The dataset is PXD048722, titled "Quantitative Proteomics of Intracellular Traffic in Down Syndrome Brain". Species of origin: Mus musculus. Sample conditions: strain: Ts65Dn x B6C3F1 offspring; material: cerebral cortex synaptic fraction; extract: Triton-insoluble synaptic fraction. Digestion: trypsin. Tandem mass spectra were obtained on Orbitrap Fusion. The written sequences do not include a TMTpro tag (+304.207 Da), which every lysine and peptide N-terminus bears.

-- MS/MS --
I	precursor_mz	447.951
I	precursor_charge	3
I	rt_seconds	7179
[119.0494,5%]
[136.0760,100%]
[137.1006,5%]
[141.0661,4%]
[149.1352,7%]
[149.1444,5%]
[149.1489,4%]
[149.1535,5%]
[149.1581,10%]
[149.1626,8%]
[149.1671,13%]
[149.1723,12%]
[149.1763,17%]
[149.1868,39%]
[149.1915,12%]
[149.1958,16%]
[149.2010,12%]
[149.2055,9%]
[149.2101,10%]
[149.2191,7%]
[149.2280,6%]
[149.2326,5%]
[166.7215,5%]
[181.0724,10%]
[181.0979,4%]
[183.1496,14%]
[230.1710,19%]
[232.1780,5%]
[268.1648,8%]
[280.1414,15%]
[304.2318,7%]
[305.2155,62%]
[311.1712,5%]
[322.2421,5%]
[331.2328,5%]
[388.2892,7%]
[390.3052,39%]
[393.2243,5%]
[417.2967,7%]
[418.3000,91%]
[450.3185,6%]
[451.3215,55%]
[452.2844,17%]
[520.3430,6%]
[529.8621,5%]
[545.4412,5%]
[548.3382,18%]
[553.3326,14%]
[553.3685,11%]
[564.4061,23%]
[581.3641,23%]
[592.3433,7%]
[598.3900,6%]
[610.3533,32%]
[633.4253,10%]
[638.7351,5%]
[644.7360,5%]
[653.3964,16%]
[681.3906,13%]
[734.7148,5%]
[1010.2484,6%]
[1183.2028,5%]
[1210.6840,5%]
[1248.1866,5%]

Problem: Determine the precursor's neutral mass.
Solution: Evaluating 3 × (m/z − 1.00728) gives 1340.831 Da.

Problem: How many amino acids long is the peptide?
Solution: The peptide has 7 residues.

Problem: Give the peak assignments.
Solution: 451.32 y1 | 564.41 y2 | 331.23 y3(2+) | 452.28 b1 | 553.33 b2 | 610.35 b3 | 681.39 b4 | 592.34 b3-H2O | 653.40 a4 | 305.22 tag ion

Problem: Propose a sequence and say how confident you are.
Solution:
* FTGAPLK (confidence 0.98)

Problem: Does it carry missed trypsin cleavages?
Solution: No missed sites.

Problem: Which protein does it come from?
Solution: Metaxin-1 (Mtx1, P47802), residues 32 to 38.

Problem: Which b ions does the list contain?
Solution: b1, b2, b3 and b4.